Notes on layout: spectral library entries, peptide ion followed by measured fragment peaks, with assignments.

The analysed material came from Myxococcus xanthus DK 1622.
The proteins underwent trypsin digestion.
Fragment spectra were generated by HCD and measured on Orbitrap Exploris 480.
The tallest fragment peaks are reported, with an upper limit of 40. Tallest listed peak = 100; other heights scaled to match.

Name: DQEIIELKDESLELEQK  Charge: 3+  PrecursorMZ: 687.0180
258.145 (I=21) <y2-NH3>
275.171 (I=24) <y2>
356.108 (I=32) <b3-NH3>
356.218 (I=20) <int(EII)>
373.135 (I=87) <b3>
517.299 (I=25) <y4>
609.816 (I=23) <y10^2>
628.824 (I=39)
629.324 (I=100)
646.340 (I=28) <y5>
659.332 (I=17)
666.359 (I=30) <y11^2>
721.868 (I=31) <y12-H2O^2>
722.367 (I=50) <y12-NH3^2>
722.866 (I=60) <y12-NH3^2 M+1>
730.877 (I=31) <y12^2>
759.425 (I=17) <y6>
778.043 (I=18)
778.903 (I=19) <y13-NH3^2>
779.405 (I=21) <y13-NH3^2 M+1>
787.419 (I=85) <y13^2>
822.924 (I=27)
823.424 (I=34) <b7-H2O>
843.404 (I=20)
843.952 (I=43)
844.461 (I=54)
846.459 (I=23) <y7>
849.081 (I=31)
866.940 (I=42)
882.102 (I=16)
899.479 (I=17) <y15-H2O^2>
908.484 (I=80) <y15^2>
923.482 (I=56)
924.469 (I=24)
935.458 (I=18)
936.458 (I=25)
1090.528 (I=49) <y9>
1168.551 (I=17)
1218.622 (I=23) <y10>
1257.646 (I=22)
Assignment confidence: 99%